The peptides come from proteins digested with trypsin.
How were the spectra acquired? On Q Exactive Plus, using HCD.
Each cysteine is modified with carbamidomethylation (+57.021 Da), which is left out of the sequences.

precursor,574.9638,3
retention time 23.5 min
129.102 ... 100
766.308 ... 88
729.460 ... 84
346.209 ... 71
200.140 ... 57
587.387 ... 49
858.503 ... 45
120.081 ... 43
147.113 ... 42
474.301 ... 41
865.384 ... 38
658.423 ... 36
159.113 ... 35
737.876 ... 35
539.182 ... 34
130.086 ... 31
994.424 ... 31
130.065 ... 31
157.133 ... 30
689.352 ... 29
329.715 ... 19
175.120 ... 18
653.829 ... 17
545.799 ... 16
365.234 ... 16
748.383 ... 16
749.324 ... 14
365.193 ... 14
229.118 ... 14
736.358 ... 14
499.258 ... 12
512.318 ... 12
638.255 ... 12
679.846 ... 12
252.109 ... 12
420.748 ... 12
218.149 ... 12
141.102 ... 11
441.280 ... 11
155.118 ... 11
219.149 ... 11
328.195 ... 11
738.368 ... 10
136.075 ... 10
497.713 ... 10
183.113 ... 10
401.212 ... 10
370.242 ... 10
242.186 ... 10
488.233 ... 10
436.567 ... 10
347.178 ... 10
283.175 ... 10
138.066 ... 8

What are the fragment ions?
y1 at 147.11 | y2 at 218.15 | y4 at 346.21 | y5 at 474.30 | y6 at 587.39 | y7 at 658.42 | y7^2 at 329.72 | y8 at 729.46 | y8^2 at 365.23 | y9 at 858.50 | y14^2 at 679.85 | y15^2 at 748.38 | y15^3 at 499.26 | b3 at 365.19 | b7 at 766.31 | b8 at 865.38 | b9 at 994.42 | b9^2 at 497.71 | y1-H2O at 129.10 | y1-NH3 at 130.09 | y4-H2O at 328.20 | y9-H2O^2 at 420.75 | b3-H2O at 347.18 | a2 at 200.14 | int VE at 229.12 | int LK at 242.19 | int HN at 252.11 | int ALKG at 370.24

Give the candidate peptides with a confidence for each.
NLHNDGDVEAALKGAAK
Reliability: confident, 99%